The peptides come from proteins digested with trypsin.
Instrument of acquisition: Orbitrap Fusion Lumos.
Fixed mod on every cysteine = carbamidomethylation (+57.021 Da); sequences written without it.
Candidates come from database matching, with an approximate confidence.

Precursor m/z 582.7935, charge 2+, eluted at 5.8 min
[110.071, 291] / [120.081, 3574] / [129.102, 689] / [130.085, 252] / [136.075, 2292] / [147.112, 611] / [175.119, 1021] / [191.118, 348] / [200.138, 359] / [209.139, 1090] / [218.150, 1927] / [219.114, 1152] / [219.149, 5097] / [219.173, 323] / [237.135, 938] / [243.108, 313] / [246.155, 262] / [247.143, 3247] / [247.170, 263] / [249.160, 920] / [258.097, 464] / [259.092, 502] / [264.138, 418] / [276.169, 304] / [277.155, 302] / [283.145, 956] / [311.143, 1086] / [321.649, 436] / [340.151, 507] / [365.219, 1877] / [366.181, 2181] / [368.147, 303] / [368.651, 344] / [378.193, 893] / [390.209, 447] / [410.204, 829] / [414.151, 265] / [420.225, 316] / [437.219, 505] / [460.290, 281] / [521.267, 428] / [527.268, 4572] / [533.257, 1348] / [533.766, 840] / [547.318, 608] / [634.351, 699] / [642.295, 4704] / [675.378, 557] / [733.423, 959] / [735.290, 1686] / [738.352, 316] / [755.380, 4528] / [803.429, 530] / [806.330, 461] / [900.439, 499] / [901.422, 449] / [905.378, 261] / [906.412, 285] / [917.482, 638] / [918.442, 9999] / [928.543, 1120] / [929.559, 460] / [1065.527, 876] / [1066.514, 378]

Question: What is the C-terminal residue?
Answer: Arginine, R.

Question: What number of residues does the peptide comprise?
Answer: The peptide is 9 residues long.

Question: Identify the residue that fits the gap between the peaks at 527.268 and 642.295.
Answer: Gap 115.027: aspartate (D), residue mass 115.027.

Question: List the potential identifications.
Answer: VFYIDHNTR
ID confidence: 0.99

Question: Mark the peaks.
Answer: 110.071 = immonium H; 120.081 = immonium F; 136.075 = immonium Y; 175.119 = y1; 219.149 = a2; 247.143 = b2; 249.160 = internal-YI-CO; 264.138 = y4 2+; 276.169 = y2; 277.155 = internal-YI; 321.649 = y5 2+; 378.193 = y6 2+; 390.209 = y3; 410.204 = b3; 527.268 = y4; 533.257 = y8 2+; 642.295 = y5; 738.352 = y6-NH3; 755.380 = y6; 900.439 = y7-H2O; 901.422 = y7-NH3; 918.442 = y7

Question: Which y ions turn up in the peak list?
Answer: y1, y2, y3, y4, y5, y6, y7 and y8.

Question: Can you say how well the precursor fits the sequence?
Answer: The calculated m/z is 582.7935, so the error is +0.1 ppm.

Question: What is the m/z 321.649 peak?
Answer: The ion at m/z 321.649 is y5 2+, corresponding to the last 5 residues (DHNTR), charge 2+.